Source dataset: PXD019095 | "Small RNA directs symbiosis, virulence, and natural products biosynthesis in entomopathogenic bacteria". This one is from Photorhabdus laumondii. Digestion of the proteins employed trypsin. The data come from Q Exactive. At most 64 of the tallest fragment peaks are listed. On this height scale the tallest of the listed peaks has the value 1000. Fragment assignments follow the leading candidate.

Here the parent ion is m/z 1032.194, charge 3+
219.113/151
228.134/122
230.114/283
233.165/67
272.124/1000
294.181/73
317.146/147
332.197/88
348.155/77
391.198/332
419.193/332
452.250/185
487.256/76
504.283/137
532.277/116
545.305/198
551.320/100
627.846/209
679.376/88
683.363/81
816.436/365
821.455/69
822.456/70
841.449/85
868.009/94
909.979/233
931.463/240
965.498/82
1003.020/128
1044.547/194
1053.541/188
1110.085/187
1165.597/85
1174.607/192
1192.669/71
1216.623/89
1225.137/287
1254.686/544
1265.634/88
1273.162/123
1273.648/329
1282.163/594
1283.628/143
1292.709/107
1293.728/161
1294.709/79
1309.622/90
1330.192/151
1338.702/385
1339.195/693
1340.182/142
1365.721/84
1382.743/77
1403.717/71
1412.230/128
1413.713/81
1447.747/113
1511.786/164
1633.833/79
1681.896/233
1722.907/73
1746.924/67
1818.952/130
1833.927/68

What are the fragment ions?
294.181 (y2) | 452.250 (y4) | 551.320 (y5) | 679.376 (y6) | 816.436 (y7) | 931.463 (y8) | 1044.547 (y9) | 1254.686 (y11) | 627.846 (y11^2+) | 1382.743 (y12) | 1511.786 (y13) | 1681.896 (y15) | 841.449 (y15^2+) | 1818.952 (y16) | 909.979 (y16^2+) | 1003.020 (y17^2+) | 1053.541 (y18^2+) | 1110.085 (y19^2+) | 1174.607 (y20^2+) | 1225.137 (y21^2+) | 1282.163 (y22^2+) | 1338.702 (y23^2+) | 1412.230 (y24^2+) | 1447.747 (y25^2+) | 965.498 (y25^3+) | 272.124 (b3) | 419.193 (b4) | 532.277 (b5) | 683.363 (y12-NH3^2+) | 1165.597 (y20-H2O^2+) | 1216.623 (y21-NH3^2+) | 1273.648 (y22-NH3^2+) | 1330.192 (y23-NH3^2+) | 1403.717 (y24-NH3^2+) | 391.198 (a4) | 504.283 (a5) | 219.113 (int(AF)) | 228.134 (int(LN)) | 332.197 (int(AFL)) | 348.155 (int(EAF)) | 1339.195 (y23^2+ isotope)

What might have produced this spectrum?
AEAFLNTELTWHGIEQPLLDHQVSAFK, probability 0.99